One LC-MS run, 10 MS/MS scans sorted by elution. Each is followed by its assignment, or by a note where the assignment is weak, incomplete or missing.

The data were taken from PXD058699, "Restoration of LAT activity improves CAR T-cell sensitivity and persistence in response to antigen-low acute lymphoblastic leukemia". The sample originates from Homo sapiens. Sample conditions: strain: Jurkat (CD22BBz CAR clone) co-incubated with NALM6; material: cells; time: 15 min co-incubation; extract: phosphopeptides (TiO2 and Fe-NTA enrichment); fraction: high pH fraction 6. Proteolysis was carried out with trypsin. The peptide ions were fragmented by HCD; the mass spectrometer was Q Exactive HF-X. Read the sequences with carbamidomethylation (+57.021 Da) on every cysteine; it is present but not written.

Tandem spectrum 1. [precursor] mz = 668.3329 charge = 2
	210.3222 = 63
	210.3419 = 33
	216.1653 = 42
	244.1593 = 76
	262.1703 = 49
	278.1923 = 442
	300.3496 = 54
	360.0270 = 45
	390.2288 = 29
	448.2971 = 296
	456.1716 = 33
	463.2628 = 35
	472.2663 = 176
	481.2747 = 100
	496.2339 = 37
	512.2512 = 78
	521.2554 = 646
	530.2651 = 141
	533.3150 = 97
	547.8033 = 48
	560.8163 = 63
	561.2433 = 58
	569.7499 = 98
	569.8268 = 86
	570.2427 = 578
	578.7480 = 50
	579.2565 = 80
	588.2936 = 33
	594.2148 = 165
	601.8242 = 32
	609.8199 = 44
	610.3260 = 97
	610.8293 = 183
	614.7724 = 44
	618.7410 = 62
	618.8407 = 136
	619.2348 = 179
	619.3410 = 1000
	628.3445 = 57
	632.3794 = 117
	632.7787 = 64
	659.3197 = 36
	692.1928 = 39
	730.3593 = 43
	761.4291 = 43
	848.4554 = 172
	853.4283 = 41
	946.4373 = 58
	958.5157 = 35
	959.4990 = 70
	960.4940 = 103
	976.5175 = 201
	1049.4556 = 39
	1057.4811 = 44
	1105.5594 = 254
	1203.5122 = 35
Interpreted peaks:
278.1923 y2
730.3593 y6
946.4373 y8
262.1703 b2
390.2288 b3
533.3150 y5-98
632.3794 y6-98
761.4291 y7-98
848.4554 y8-98
976.5175 y9-98
1105.5594 y10-98
244.1593 b2-18
588.2936 b5-18
960.4940 b9-98
569.7499 b10-17(2+)
619.3410 precursor-98(2+)
659.3197 precursor-18(2+)
Peptide call: K(+4)EQSEVSVS(ph)PR(+6)
Probability correct: 0.90
Next best: K(+4)EQSEVS(ph)VSPR(+6) - 0.05
Same sequence; the site is what is uncertain.
Monoisotopic mass: 1334.6476 Da
Precursor error: +2.7 ppm
Organism: Homo sapiens
Observed mass: 1334.651 Da

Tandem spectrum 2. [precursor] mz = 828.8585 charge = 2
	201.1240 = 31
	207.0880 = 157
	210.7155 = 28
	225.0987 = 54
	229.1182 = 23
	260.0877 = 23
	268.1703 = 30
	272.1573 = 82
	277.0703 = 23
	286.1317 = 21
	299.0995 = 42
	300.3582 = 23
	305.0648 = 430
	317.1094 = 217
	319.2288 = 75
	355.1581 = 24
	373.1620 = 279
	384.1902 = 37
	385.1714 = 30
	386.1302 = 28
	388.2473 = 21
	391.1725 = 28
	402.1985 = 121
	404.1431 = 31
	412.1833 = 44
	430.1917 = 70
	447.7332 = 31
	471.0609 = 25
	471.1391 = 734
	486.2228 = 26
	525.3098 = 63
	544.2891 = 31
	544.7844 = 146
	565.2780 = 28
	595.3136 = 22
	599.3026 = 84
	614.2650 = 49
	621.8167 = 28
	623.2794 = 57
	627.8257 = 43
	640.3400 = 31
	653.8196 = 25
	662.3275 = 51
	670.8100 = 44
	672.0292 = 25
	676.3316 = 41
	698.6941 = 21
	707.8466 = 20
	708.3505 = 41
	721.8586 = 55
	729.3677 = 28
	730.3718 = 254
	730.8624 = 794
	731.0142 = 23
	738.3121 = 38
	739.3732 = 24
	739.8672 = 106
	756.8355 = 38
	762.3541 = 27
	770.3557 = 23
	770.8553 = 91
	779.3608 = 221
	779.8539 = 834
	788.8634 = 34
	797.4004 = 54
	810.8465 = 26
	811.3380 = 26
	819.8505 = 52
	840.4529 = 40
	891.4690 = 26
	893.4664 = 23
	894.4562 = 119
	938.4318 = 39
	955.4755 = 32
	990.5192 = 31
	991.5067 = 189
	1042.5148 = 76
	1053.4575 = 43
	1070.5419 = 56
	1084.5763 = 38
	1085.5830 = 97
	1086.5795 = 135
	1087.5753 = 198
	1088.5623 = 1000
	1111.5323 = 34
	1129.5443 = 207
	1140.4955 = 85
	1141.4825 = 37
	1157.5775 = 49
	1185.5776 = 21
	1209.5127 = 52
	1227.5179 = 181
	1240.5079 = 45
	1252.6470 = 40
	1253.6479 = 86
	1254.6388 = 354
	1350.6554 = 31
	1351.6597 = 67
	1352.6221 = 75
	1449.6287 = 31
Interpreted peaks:
319.2288 y3
486.2228 y4
623.2794 y5
738.3121 y6
938.4318 y8
1053.4575 y9
1140.4955 y10
1227.5179 y11
614.2650 y11(2+)
670.8100 y12(2+)
756.8355 y14(2+)
317.1094 b4
430.1917 b5
388.2473 y4-98
525.3098 y5-98
640.3400 y6-98
840.4529 y8-98
955.4755 y9-98
1042.5148 y10-98
1129.5443 y11-98
1209.5127 y11-18
565.2780 y11-98(2+)
621.8167 y12-98(2+)
707.8466 y14-98(2+)
299.0995 b4-18
412.1833 b5-18
1240.5079 b13-98
402.1985 a5
779.8539 precursor-98(2+)
819.8505 precursor-18(2+)
260.0877 int. SGD
Peptide call: GSGDISSDSIDHS(ph)PAK(+4)
Probability correct: 0.99
Next best: nothing close
Monoisotopic mass: 1655.6978 Da
Precursor error: +2.8 ppm
Organism: Homo sapiens
Observed mass: 1655.702 Da

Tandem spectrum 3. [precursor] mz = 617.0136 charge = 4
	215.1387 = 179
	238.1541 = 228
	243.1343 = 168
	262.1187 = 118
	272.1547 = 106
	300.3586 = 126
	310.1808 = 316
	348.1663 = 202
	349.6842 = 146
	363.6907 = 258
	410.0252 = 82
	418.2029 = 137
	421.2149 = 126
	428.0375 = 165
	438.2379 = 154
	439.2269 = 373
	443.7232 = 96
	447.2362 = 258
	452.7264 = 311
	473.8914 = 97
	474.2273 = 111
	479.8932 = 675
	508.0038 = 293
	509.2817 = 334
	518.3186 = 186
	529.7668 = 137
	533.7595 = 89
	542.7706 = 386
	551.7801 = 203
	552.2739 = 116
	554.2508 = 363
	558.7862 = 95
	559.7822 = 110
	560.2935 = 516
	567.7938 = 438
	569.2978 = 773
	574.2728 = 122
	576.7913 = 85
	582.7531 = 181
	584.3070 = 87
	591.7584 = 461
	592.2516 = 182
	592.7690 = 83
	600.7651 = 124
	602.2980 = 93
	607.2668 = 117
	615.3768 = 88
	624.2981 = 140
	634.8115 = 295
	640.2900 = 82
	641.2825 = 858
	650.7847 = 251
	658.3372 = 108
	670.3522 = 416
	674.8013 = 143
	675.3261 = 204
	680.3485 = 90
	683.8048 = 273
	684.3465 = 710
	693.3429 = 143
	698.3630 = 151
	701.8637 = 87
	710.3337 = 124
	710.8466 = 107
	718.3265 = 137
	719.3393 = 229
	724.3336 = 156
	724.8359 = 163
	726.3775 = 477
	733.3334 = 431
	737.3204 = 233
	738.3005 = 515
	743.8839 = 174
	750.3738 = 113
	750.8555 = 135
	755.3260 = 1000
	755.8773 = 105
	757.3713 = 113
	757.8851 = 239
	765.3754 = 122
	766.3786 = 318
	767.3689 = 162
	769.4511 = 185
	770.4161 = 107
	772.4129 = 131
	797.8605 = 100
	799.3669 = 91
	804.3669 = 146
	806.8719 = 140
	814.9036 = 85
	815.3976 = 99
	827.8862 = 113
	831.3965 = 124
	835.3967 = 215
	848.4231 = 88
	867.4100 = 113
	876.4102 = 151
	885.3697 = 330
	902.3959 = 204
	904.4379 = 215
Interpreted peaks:
310.1808 y2
439.2269 y3
554.2508 y4
641.2825 y5
755.3260 y6
902.3959 y7
421.2149 b3
698.3630 b5
349.6842 b5(2+)
737.3204 y6-18
738.3005 y6-17
885.3697 y7-17
680.3485 b5-18
904.4379 b7-98
452.7264 b7-98(2+)
591.7584 b9-98(2+)
640.2900 b10-98(2+)
683.8048 b11-98(2+)
733.3334 b12-98(2+)
806.8719 b13-98(2+)
Peptide call: ER(+6)ER(+6)DHS(ph)PT(ph)PSVFNSDEER(+6)
Probability correct: 0.55
Next best: ER(+6)ER(+6)DHS(ph)PTPS(ph)VFNSDEER(+6) - 0.40
Same sequence; the site is what is uncertain.
Organism: Homo sapiens
Observed mass: 2464.025 Da

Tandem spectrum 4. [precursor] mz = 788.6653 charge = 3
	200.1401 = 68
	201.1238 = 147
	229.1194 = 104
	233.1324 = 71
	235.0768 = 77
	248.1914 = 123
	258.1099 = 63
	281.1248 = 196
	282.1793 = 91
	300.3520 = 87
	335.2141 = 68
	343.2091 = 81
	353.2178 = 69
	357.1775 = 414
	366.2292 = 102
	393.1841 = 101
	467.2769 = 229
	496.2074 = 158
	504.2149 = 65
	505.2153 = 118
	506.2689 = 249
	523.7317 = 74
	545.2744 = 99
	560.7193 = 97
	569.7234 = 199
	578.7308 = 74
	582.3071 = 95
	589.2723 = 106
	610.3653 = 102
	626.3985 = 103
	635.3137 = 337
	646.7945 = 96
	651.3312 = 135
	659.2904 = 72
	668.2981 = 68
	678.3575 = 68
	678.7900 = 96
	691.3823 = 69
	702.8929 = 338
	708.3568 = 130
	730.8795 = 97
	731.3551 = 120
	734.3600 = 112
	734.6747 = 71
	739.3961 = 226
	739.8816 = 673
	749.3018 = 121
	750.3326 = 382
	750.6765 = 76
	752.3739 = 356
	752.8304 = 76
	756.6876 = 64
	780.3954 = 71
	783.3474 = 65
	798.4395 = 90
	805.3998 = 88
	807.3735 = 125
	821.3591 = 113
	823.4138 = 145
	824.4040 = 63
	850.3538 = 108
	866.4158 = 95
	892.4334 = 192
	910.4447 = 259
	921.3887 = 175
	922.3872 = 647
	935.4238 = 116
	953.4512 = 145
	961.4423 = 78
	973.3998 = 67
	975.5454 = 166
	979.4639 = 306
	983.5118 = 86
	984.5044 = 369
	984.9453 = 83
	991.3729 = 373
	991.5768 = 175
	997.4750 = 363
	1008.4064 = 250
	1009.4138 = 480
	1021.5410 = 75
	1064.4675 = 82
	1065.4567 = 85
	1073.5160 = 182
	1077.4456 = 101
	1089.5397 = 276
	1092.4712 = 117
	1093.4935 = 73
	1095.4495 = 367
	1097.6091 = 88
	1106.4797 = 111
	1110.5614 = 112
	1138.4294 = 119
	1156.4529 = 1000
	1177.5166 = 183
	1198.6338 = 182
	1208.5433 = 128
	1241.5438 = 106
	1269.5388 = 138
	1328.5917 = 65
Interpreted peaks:
366.2292 y4
467.2769 y5
582.3071 y6
749.3018 y7
850.3538 y8
921.3887 y9
1008.4064 y10
1095.4495 y11
1208.5433 y12
393.1841 b3
506.2689 b4
635.3137 b5
750.3326 b6
922.3872 b8
1009.4138 b9
505.2153 b9(2+)
1156.4529 b10
578.7308 b10(2+)
1269.5388 b11
678.7900 b12(2+)
651.3312 y7-98
752.3739 y8-98
823.4138 y9-98
910.4447 y10-98
997.4750 y11-98
1077.4456 y11-18
1110.5614 y12-98
496.2074 b9-18(2+)
1138.4294 b10-18
569.7234 b10-18(2+)
1241.5438 a11
201.1238 int. IS
229.1194 int. DI
235.0768 int. SM(ox)
Peptide call: R(+6)DDIEDGDSM(ox)ISSATS(ph)DTGSAK(+4)
Probability correct: 0.98
Next best: nothing close
Monoisotopic mass: 2362.9717 Da
Precursor error: +1.0 ppm
Organism: Homo sapiens
Observed mass: 2362.974 Da

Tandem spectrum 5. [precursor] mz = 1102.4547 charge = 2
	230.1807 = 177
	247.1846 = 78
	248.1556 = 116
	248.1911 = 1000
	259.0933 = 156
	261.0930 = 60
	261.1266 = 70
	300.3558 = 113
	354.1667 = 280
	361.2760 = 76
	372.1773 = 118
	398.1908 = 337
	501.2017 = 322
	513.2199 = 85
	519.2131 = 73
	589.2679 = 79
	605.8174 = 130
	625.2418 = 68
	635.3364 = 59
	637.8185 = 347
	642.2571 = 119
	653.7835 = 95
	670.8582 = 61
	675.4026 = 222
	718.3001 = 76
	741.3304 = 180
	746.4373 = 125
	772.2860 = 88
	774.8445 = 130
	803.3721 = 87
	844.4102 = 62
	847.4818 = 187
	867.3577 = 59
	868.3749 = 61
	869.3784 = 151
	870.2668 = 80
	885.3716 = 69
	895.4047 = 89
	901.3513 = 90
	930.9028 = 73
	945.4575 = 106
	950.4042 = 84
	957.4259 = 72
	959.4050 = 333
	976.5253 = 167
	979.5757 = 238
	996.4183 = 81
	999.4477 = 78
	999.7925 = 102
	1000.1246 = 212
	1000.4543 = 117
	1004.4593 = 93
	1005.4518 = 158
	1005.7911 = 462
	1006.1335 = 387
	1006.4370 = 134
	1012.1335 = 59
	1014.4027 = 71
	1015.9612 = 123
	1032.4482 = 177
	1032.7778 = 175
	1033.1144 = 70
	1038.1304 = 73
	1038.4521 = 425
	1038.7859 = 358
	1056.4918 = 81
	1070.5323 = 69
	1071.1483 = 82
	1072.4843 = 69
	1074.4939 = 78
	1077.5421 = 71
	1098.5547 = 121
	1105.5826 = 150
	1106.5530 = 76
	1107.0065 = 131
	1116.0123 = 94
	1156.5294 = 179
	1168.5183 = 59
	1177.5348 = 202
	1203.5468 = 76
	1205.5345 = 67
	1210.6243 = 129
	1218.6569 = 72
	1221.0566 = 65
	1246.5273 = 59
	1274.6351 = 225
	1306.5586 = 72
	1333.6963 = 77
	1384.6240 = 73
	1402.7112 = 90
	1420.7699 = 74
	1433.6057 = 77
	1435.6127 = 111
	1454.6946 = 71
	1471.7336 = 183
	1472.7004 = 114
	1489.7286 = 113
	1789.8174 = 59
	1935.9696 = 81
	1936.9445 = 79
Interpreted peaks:
248.1911 y2
361.2760 y3
844.4102 y8
945.4575 y9
1074.4939 y10
1203.5468 y11
259.0933 b2
372.1773 b3
519.2131 b4
230.1807 y2-18
675.4026 y7-98
746.4373 y8-98
847.4818 y9-98
976.5253 y10-98
1056.4918 y10-18
1218.6569 y12-98
354.1667 b3-18
501.2017 b4-18
870.2668 b7-18
Peptide call: EELM(ox)S(ph)SDLEETAGS(ph)TSIPK(+4)
Probability correct: 0.20
Next best: EELM(ox)S(ph)SDLEETAGSTS(ph)IPK(+4) - 0.20; EELM(ox)SS(ph)DLEETAGS(ph)TSIPK(+4) - 0.20; EELM(ox)SS(ph)DLEETAGSTS(ph)IPK(+4) - 0.15
Same sequence; the site is what is uncertain.
Observed mass: 2202.895 Da

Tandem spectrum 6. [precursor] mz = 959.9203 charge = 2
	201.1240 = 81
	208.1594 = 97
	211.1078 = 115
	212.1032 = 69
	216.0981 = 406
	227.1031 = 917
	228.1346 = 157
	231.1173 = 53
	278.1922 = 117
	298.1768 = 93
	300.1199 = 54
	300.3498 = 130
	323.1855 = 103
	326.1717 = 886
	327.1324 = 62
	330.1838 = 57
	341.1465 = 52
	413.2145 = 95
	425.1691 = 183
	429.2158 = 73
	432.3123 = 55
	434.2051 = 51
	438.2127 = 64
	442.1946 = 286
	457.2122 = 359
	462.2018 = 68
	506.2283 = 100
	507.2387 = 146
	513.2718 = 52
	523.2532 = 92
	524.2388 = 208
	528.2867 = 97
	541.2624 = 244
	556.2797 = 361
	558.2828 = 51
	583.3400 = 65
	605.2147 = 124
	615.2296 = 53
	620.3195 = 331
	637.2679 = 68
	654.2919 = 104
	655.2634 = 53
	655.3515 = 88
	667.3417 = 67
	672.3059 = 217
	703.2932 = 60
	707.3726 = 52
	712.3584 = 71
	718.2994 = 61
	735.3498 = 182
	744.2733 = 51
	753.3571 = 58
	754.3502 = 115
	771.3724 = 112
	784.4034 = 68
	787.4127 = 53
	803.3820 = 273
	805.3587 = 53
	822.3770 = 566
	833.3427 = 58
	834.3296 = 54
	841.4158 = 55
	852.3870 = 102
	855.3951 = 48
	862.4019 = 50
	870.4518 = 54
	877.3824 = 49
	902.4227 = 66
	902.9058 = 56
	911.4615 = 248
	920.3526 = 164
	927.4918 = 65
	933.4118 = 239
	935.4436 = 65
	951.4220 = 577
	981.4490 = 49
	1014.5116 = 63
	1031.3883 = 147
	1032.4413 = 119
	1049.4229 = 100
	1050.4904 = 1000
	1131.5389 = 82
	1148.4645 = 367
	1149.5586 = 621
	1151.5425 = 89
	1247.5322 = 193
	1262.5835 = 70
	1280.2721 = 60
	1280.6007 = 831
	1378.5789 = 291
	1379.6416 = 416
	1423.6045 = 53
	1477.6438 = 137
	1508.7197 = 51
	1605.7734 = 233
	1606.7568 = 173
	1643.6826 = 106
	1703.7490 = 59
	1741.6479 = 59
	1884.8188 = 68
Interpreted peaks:
208.1594 y2
323.1855 y3
438.2127 y4
605.2147 y5
718.2994 y6
920.3526 y8
1148.4645 y10
1247.5322 y11
1378.5789 y12
1477.6438 y13
1703.7490 y15
852.3870 y15(2+)
216.0981 b2
442.1946 b4
541.2624 b5
672.3059 b6
771.3724 b7
870.4518 b8
507.2387 y5-98
620.3195 y6-98
735.3498 y7-98
822.3770 y8-98
1031.3883 y9-18
1050.4904 y10-98
1149.5586 y11-98
1280.6007 y12-98
1379.6416 y13-98
1508.7197 y14-98
1605.7734 y15-98
803.3820 y15-98(2+)
425.1691 b4-17
523.2532 b5-18
524.2388 b5-17
654.2919 b6-18
655.2634 b6-17
753.3571 b7-18
754.3502 b7-17
513.2718 a5
951.4220 precursor-17(2+)
212.1032 int. NP
227.1031 int. PE
231.1173 int. VM
326.1717 int. PEV
330.1838 int. VMV
341.1465 int. NPE
457.2122 int. PEVM
556.2797 int. PEVMV
655.3515 int. PEVMVV
Peptide call: TNPEVMVVESDLS(ph)DDGK(+4)
Probability correct: 0.99
Next best: nothing close
Monoisotopic mass: 1917.8217 Da
Precursor error: +2.3 ppm
Organism: Homo sapiens
Observed mass: 1917.826 Da

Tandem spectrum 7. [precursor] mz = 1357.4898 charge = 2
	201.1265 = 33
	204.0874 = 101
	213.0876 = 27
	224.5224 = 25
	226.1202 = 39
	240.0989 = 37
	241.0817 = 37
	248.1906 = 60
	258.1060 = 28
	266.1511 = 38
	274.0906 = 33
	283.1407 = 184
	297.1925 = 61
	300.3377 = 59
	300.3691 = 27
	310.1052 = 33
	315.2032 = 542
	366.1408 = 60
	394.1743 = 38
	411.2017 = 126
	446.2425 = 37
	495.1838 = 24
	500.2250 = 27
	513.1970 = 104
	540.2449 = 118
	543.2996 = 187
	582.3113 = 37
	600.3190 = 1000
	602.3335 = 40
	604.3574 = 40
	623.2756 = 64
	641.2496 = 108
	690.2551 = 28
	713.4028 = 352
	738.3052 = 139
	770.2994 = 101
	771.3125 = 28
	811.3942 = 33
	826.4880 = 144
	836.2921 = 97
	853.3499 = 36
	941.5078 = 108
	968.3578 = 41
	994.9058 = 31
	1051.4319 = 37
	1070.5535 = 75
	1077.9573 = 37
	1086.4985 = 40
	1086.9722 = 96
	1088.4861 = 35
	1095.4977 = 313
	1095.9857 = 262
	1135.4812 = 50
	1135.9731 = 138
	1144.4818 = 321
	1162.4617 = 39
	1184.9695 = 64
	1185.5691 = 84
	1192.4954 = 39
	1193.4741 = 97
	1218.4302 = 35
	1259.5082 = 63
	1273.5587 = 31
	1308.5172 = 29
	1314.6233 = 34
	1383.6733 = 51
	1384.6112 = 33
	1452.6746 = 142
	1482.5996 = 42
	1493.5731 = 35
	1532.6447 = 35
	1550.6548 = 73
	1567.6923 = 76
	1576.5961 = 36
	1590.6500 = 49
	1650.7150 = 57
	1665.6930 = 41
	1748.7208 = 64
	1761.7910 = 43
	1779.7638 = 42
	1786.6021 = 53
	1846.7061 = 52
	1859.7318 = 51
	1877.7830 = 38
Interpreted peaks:
315.2032 y3
446.2425 y4
543.2996 y5
600.3190 y6
713.4028 y7
826.4880 y8
941.5078 y9
1070.5535 y10
1185.5691 y11
1314.6233 y12
513.1970 b5
641.2496 b6
770.2994 b7
201.1265 y2-17
297.1925 y3-18
1383.6733 y13-98
1550.6548 y14-98
1665.6930 y15-98
1846.7061 y16-98
1193.4741 y21-98(2+)
310.1052 b3-18
495.1838 b5-18
968.3578 b9-98
213.0876 int. DP
283.1407 int. PGQ
411.2017 int. PGQQ
540.2449 int. PGQQE
Peptide call: DDPGQQET(ph)DS(ph)S(ph)EDEDIIGPMPAK
Probability correct: 0.90
Next best: nothing close
Monoisotopic mass: 2712.9429 Da
Precursor error: +8.2 ppm
Organism: Homo sapiens
Observed mass: 2712.965 Da

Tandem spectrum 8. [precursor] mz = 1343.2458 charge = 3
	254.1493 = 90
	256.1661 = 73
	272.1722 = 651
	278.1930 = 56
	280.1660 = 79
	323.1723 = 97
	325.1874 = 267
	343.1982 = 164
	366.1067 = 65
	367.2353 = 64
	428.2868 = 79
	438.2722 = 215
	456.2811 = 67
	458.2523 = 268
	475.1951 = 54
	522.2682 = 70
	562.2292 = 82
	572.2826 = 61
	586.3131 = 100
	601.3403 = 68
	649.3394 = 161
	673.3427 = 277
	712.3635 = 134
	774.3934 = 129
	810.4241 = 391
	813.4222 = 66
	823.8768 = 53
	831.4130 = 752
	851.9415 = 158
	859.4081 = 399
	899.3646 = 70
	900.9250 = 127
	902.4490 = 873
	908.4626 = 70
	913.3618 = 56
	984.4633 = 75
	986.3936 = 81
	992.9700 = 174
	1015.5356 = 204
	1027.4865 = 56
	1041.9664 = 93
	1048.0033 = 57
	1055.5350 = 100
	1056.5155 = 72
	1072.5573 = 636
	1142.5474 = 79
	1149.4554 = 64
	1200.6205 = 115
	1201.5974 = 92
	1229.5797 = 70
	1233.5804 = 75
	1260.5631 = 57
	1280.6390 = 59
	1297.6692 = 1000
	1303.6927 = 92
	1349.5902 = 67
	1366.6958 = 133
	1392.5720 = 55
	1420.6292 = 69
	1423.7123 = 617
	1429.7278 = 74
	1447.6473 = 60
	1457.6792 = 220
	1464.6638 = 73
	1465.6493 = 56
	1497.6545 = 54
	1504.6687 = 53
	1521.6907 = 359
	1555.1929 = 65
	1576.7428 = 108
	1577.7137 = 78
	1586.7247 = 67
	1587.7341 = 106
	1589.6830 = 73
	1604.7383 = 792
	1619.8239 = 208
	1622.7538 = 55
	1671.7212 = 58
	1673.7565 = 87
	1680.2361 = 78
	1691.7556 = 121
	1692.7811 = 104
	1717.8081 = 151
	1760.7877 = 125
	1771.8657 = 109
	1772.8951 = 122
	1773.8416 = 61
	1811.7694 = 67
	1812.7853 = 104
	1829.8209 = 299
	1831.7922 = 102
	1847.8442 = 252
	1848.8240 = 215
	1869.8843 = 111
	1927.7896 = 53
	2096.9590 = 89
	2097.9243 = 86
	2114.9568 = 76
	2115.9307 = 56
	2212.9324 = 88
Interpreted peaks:
272.1722 y2
458.2523 y3
586.3131 y4
673.3427 y5
774.3934 y6
831.4130 y7
902.4490 y8
1015.5356 y9
1072.5573 y10
1200.6205 y11
1297.6692 y12
649.3394 y12(2+)
1464.6638 y13
1521.6907 y14
1717.8081 y16
859.4081 y16(2+)
1041.9664 y19(2+)
256.1661 b3
343.1982 b4
456.2811 b5
1142.5474 b11
1229.5797 b12
1457.6792 b14
1604.7383 b15
1691.7556 b16
1280.6390 y12-17
1366.6958 y13-98
1447.6473 y13-17
1423.7123 y14-98
1504.6687 y14-17
712.3635 y14-98(2+)
1619.8239 y16-98
810.4241 y16-98(2+)
900.9250 y17-98(2+)
992.9700 y19-98(2+)
325.1874 b4-18
438.2722 b5-18
601.3403 b6-18
1586.7247 b15-18
1673.7565 b16-18
1760.7877 b17-98
1927.7896 b18-18
2212.9324 b21-98
428.2868 a5
1576.7428 a15
254.1493 int. PVG
366.1067 int. PST(ph)
562.2292 int. PST(ph)PV
1587.7341 b15-18 isotope
Peptide call: ALASIYSPDHSSNNFSS(ph)SPST(ph)PVGS(ph)PQGLAGTSQWPR
Probability correct: 0.50
Next best: ALASIYSPDHSSNNFSSS(ph)PS(ph)TPVGS(ph)PQGLAGTSQWPR - 0.30
Same sequence; the site is what is uncertain.
Observed mass: 4026.716 Da

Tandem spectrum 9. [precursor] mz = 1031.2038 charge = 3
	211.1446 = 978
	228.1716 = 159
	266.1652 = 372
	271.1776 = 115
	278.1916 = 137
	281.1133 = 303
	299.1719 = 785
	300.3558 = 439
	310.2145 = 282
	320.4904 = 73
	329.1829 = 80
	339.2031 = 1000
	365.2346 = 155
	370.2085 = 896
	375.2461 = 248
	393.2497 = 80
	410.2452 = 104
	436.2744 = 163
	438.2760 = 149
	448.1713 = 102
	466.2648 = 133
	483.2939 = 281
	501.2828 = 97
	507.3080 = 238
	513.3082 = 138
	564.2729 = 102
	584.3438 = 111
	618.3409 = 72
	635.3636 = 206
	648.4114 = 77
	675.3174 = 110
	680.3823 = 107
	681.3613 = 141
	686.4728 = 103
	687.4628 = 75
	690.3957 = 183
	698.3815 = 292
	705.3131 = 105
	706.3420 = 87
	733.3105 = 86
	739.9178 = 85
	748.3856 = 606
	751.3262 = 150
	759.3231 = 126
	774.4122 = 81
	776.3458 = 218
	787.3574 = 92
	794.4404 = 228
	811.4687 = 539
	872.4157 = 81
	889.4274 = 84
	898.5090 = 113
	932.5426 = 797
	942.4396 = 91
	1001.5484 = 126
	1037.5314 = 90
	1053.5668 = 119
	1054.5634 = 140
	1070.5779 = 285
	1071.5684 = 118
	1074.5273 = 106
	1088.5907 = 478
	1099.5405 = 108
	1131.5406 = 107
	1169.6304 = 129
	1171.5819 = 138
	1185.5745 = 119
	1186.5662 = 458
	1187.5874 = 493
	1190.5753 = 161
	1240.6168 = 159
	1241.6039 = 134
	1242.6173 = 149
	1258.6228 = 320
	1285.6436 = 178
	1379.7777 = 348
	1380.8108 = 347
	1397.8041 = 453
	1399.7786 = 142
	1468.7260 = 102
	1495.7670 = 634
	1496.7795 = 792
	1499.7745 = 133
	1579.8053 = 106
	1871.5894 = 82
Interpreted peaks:
266.1652 y2
365.2346 y3
436.2744 y4
507.3080 y5
635.3636 y6
932.5426 y9
1099.5405 y10
1186.5662 y11
1285.6436 y12
1495.7670 y14
748.3856 y14(2+)
299.1719 b3
370.2085 b4
483.2939 b5
584.3438 b6
698.3815 b7
811.4687 b8
898.5090 b9
1187.5874 b12
1258.6228 b13
618.3409 y6-17
1001.5484 y10-98
501.2828 y10-98(2+)
1088.5907 y11-98
1397.8041 y14-98
466.2648 b5-17
680.3823 b7-18
681.3613 b7-17
794.4404 b8-17
1054.5634 b11-18
1240.6168 b13-18
1241.6039 b13-17
1579.8053 b16-17
271.1776 a3
211.1446 int. PL
310.2145 int. PLV
329.1829 int. ITN
339.2031 int. PLQ
648.4114 int. PLQPLV
1242.6173 b13-17 isotope
1496.7795 y14 isotope
Peptide call: NAIAITNISSSDAPLQPLVSS(ph)PSLQAAVDK(+4)
Probability correct: 0.98
Next best: nothing close
Monoisotopic mass: 3090.5788 Da
Precursor error: +3.5 ppm
Organism: Homo sapiens
Observed mass: 3090.590 Da

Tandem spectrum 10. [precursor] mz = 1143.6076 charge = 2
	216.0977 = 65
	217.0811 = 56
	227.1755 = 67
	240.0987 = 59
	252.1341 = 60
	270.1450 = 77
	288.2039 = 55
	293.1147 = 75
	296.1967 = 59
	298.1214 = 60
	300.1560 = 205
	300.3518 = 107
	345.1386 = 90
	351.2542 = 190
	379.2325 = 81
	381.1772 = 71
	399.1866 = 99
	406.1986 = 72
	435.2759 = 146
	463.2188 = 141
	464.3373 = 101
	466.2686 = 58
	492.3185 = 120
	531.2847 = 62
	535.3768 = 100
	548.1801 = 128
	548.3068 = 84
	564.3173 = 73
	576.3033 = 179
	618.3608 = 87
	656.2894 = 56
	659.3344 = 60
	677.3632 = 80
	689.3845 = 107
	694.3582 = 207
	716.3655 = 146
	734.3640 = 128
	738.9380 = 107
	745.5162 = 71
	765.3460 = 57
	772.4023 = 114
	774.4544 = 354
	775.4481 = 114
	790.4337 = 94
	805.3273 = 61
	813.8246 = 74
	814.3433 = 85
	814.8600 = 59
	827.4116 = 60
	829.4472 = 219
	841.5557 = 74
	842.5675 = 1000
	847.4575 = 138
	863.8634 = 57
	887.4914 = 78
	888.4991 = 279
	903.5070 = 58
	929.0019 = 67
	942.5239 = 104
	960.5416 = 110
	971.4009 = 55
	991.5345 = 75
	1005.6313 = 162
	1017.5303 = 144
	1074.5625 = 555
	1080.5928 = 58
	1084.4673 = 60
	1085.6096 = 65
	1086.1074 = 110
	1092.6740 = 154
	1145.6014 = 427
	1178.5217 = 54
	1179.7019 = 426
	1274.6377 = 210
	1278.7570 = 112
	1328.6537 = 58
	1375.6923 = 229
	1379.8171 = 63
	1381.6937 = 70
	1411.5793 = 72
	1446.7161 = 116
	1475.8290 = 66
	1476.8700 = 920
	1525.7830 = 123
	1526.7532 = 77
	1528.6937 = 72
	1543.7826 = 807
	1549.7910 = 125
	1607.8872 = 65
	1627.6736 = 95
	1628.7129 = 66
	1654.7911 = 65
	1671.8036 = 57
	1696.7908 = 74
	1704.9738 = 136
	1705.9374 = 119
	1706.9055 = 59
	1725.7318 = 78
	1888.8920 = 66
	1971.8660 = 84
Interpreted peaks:
351.2542 y3
464.3373 y4
535.3768 y5
745.5162 y7
842.5675 y8
1005.6313 y9
1092.6740 y10
1179.7019 y11
1278.7570 y12
1379.8171 y13
1476.8700 y14
738.9380 y14(2+)
1607.8872 y15
1704.9738 y16
227.1755 b2
887.4914 y17-98(2+)
296.1967 b3-18
379.2325 int. PPLA
492.3185 int. PPLAI
Peptide call: LLSTS(ph)PMPTVSSYPPLAISLK(+4)
Probability correct: 0.85
Next best: LLS(ph)TSPMPTVSSYPPLAISLK(+4) - 0.10
Same sequence; the site is what is uncertain.
Monoisotopic mass: 2285.1932 Da
Precursor error: +3.3 ppm
Organism: Homo sapiens
Observed mass: 2285.201 Da